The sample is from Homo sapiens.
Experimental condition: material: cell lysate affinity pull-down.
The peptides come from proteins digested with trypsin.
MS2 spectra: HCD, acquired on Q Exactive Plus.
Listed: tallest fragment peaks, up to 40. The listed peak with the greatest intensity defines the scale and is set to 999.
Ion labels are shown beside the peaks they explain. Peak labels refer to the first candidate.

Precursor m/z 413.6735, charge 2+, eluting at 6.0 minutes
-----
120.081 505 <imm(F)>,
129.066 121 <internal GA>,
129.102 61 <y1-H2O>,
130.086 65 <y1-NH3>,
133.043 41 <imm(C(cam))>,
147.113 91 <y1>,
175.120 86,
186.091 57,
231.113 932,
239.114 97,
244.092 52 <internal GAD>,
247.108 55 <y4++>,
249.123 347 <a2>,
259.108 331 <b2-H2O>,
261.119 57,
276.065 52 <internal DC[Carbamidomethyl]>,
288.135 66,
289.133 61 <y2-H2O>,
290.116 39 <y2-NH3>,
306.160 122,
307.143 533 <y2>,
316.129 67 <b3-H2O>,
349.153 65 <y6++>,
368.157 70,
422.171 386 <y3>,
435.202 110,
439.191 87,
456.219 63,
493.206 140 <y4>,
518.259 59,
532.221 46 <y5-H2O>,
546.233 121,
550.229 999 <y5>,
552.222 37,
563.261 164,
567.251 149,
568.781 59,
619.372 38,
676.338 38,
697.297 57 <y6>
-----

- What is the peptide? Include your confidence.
  EFGADC[Carbamidomethyl]K - high

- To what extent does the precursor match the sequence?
  The theoretical m/z is 413.6736, which gives an error of -0.3 ppm.

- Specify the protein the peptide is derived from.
  Midkine (MDK, P21741), residues 79 to 85.

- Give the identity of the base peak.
  That peak, m/z 550.229, is y5: the last 5 residues (GADCK), charge 1+.